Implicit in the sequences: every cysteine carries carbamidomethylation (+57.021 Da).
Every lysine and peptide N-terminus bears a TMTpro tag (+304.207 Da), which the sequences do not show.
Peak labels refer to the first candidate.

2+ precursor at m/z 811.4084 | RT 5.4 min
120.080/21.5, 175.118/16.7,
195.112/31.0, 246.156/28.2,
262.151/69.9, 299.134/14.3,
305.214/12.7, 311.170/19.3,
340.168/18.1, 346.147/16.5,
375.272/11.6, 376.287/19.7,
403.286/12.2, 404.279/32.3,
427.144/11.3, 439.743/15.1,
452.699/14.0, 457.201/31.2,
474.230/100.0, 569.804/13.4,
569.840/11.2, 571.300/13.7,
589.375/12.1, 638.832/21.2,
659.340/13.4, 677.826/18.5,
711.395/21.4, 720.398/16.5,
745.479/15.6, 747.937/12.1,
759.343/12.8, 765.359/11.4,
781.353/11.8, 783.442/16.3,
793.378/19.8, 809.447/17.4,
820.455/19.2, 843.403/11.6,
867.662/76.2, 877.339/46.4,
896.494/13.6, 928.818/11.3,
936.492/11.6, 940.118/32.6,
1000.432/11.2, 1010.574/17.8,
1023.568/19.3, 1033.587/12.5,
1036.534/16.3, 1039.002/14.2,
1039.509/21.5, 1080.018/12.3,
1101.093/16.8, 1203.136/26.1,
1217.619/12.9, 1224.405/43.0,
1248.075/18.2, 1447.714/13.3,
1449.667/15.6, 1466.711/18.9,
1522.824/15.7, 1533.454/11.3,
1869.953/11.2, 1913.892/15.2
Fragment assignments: {"y1": 175.118, "y2": 262.151, "y4": 474.230, "y8": 877.339, "b1": 404.279, "b4": 745.479, "b7": 1033.587, "b11": 1447.714, "y4-NH3": 457.201, "a1": 376.287, "cleaved tag": 305.214}
Putative peptide: VLLDCGADPDSR [very high]
Mods: only the fixed ones
Chemical formula: C61[13C]7H113N17[15N]2O24S
Monoisotopic mass: 1620.8102 Da
Error: -4.9 ppm
Share of listed intensity explained: 28%
Backbone bonds with an ion: 6 of 11
Source protein: Protein fem-1 homolog A (FEM1A, Q9BSK4)
Protein's organism: Homo sapiens
Order not fixed by the main ion series: L2-D4, C5-A7, P9-D10

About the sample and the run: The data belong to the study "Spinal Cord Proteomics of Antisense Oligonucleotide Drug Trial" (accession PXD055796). Species sampled: Homo sapiens. The protease here was trypsin. Instrument: Orbitrap Astral, HCD.